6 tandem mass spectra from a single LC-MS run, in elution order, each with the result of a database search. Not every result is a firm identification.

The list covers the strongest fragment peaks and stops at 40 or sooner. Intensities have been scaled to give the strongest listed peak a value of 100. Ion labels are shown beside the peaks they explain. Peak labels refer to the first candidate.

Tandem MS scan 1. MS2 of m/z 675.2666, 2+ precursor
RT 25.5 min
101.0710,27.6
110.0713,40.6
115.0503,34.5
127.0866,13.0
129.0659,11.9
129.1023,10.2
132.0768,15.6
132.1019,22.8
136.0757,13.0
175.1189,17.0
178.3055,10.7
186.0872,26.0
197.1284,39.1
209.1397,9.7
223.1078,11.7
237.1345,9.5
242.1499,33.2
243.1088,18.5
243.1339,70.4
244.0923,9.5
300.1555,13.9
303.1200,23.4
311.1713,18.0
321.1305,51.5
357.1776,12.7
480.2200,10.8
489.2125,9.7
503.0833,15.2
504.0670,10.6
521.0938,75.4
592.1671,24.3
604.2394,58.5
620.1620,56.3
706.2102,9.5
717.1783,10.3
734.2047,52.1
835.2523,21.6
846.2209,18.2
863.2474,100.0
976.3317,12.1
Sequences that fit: unidentified
Precursor neutral mass: 1348.519 Da

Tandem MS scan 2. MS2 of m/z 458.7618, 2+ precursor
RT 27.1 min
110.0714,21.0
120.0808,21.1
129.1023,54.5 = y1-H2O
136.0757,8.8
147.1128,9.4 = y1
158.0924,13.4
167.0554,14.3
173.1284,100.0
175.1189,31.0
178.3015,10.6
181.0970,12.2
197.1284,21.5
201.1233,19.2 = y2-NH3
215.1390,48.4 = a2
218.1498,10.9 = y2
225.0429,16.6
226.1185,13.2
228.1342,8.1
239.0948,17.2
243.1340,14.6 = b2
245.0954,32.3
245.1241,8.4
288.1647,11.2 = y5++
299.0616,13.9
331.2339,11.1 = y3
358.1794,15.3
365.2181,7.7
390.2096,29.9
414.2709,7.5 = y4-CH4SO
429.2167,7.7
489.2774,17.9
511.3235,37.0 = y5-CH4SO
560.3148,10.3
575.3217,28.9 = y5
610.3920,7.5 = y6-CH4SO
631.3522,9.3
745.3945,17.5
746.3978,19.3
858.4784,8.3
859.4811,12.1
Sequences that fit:
1. ELVPM(ox)IAK (prob. 85%)
Precursor neutral mass: 915.509 Da
Order not fixed by the main ion series: E1-L2, P4-M5

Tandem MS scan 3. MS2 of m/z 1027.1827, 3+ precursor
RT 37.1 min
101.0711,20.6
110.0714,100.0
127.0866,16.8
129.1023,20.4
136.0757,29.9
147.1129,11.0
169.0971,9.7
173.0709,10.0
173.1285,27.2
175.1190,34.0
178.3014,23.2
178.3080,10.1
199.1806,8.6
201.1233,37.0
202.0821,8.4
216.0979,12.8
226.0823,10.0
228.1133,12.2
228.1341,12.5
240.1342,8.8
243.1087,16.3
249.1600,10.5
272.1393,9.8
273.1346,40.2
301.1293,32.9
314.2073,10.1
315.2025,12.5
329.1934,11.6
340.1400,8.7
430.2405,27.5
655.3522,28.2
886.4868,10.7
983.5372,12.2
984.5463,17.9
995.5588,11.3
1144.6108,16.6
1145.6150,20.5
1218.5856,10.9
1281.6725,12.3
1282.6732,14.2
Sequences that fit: unknown
Precursor neutral mass: 3078.526 Da

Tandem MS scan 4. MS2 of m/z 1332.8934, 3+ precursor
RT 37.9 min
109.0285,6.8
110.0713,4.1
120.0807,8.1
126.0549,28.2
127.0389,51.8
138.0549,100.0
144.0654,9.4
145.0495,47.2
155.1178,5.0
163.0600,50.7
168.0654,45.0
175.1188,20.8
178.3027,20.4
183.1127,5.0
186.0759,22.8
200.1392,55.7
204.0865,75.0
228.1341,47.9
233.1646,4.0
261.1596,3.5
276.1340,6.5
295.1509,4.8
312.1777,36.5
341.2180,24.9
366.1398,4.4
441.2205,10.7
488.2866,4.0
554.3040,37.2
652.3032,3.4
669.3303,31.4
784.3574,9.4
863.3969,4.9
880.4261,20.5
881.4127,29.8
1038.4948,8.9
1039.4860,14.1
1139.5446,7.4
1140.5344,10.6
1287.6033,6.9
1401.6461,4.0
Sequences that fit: no reliable match
Precursor neutral mass: 3995.658 Da

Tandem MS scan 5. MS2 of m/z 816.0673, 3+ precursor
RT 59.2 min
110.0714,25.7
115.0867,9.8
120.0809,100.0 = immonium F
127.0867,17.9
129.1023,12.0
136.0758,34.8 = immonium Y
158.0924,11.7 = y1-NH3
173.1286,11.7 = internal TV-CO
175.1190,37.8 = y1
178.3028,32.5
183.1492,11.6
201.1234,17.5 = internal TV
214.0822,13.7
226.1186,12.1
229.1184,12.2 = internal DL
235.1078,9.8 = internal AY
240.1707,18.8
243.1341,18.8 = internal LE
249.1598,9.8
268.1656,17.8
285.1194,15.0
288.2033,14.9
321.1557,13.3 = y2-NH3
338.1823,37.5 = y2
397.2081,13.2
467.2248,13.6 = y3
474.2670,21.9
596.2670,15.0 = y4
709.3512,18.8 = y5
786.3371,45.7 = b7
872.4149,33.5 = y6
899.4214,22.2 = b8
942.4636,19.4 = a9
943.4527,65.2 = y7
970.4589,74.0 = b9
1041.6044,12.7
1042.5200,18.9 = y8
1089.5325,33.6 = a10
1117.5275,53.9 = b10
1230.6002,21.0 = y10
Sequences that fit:
1. GDQDRVDLAFVSTVAYLEEYR (prob. 99%)
Precursor neutral mass: 2445.180 Da
Order not fixed by the main ion series: G1-D7, S12-T13

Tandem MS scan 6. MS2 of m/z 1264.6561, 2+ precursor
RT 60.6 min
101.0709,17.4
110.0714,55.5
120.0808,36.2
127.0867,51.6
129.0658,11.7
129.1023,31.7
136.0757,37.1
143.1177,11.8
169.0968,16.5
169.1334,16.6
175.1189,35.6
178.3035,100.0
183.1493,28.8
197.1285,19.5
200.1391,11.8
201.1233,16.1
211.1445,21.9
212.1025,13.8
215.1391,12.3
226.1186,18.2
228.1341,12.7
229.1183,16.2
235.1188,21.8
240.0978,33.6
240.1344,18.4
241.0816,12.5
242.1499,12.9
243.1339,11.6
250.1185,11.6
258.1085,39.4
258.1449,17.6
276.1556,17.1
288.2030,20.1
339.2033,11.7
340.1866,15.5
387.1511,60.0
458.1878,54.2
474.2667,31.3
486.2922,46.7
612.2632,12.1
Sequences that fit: unidentified
Precursor neutral mass: 2527.298 Da

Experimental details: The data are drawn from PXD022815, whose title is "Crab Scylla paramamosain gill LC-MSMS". Sample: Scylla paramamosain. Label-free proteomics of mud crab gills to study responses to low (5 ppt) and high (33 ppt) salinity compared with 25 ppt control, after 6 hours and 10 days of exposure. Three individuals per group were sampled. The enzyme used for digestion was trypsin. Spectra from Orbitrap Fusion Lumos, fragmentation method HCD.